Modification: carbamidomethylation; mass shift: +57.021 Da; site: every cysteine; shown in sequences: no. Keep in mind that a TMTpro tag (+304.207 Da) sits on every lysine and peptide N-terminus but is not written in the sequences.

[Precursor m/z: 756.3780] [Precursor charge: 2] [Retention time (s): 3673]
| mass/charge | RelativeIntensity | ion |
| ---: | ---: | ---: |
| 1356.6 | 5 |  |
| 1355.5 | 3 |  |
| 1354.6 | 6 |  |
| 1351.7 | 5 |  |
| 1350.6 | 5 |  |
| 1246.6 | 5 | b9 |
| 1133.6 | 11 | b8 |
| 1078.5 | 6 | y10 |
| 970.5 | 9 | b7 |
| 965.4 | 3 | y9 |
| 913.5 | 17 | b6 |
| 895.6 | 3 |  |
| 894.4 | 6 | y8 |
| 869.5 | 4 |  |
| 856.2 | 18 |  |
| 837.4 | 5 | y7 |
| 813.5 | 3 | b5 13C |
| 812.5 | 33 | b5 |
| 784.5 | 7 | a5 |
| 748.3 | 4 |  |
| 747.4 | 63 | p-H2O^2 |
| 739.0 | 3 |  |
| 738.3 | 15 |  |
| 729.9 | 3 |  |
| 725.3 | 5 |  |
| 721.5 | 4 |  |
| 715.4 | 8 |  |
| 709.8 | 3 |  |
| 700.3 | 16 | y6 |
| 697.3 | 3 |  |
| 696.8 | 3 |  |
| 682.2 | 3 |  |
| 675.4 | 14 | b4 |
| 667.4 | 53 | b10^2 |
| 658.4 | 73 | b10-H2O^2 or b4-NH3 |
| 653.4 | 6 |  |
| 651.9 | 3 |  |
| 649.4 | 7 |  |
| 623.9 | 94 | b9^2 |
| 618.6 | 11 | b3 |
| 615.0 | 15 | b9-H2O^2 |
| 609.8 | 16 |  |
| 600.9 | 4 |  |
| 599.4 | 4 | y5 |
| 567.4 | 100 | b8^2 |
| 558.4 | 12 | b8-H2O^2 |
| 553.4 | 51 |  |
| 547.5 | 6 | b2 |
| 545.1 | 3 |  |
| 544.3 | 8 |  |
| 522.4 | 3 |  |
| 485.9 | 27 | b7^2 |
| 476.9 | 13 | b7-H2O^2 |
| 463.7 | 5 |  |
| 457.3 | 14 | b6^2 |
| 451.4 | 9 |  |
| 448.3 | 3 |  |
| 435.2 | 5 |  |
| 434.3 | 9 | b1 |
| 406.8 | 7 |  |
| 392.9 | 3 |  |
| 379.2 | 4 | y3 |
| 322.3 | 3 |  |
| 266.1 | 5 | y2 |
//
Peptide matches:
  ELAGHTGYLSC | secure, 99%
Mods: only the fixed ones
Chemical formula: C59[13C]7H103N15[15N]2O21S
Error: +0.2 ppm
Intensity explained: 73%
Cleavages seen: 10 of 10
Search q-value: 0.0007
From protein: Guanine nucleotide-binding protein G(I)/G(S)/G(T) subunit beta-1 (Gnb1, P62874)
Location: 138-148
Protein's organism: Mus musculus
Neutral mass: 1510.741 Da

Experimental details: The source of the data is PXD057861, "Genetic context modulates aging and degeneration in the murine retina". Organism: Mus musculus. Sample details: material: retina; mixed conditions: nine mouse strains at 4, 12 and 18 months, both sexes, plus pooled carrier channel. The proteins underwent trypsin digestion. How were the spectra acquired? On Orbitrap Eclipse, using CID. Fragment m/z values are accurate only to about 0.5.